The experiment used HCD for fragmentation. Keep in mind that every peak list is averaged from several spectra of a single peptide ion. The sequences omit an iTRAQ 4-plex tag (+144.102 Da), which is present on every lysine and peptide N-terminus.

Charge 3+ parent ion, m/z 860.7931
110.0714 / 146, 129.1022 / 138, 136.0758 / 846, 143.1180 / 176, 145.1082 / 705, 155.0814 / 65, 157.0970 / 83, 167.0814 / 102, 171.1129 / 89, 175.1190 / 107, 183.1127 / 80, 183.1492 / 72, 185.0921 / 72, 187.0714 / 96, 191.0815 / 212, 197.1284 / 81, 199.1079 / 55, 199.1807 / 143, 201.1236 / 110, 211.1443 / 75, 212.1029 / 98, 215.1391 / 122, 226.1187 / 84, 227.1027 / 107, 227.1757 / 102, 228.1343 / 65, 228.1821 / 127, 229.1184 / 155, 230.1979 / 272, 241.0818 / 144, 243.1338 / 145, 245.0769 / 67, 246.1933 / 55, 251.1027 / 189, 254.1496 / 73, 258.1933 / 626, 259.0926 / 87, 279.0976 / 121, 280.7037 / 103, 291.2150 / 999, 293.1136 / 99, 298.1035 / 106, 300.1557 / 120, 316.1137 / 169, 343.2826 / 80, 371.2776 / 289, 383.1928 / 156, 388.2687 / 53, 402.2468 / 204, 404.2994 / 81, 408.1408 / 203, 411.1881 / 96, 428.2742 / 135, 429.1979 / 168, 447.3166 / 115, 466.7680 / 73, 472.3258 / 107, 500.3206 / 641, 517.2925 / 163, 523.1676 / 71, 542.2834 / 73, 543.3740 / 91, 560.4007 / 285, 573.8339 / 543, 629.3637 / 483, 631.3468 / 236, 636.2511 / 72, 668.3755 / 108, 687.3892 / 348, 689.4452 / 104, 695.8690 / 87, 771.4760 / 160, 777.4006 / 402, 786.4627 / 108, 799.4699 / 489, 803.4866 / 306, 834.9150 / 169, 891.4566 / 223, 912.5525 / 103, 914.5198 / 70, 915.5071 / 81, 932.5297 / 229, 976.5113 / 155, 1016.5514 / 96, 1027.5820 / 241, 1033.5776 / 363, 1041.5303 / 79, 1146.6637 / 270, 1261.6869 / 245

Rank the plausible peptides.
LIEEGILDYEDLTENELRK
Certainty: 0.99
Not ruled out: n/a

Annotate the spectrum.
y1+ = 291.2150, y2+ = 447.3166, y3+ = 560.4007, y3++ = 280.7037, y4+ = 689.4452, y5+ = 803.4866, y5++ = 402.2468, y6+ = 932.5297, y6++ = 466.7680, y7+ = 1033.5776, y7++ = 517.2925, y8+ = 1146.6637, y8++ = 573.8339, y9+ = 1261.6869, y9++ = 631.3468, y10++ = 695.8690, y11++ = 777.4006, y12++ = 834.9150, y13++ = 891.4566, y15++ = 976.5113, b1+ = 258.1933, b2+ = 371.2776, b3+ = 500.3206, b4+ = 629.3637, b6+ = 799.4699, b7+ = 912.5525, b8+ = 1027.5820, y3-NH3+ = 543.3740, y5-NH3+ = 786.4627, y6-H2O+ = 914.5198, y6-NH3+ = 915.5071, y7-NH3+ = 1016.5514, b5-H2O+ = 668.3755, a1+ = 230.1979, a2+ = 343.2826, a3+ = 472.3258, a6+ = 771.4760, internal-GI-CO = 143.1180, internal-GI = 171.1129, internal-EG = 187.0714, internal-LT-H2O = 197.1284, internal-IL-CO = 199.1807, internal-LD-CO = 201.1236, internal-LT = 215.1391, internal-IL = 227.1757, internal-LD = 229.1184, internal-EE-H2O = 241.0818, internal-IE = 243.1338, internal-ED = 245.0769, internal-DY-CO = 251.1027, internal-EE = 259.0926, internal-DY = 279.0976, internal-YE = 293.1136, internal-EEG-H2O = 298.1035, internal-EGI = 300.1557, internal-EEG = 316.1137, internal-DYE = 408.1408, internal-IEEG = 429.1979, internal-DYED = 523.1676, imm Y = 136.0758, intact tag = 145.1082

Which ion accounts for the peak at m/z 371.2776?
The peak at m/z 371.2776 is assigned to b2+, which represents the first 2 residues (LI), charge 1+.

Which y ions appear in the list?
y1, y2, y3, y4, y5, y6, y7, y8, y9, y10, y11, y12, y13 and y15.

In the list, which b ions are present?
b1, b2, b3, b4, b6, b7 and b8.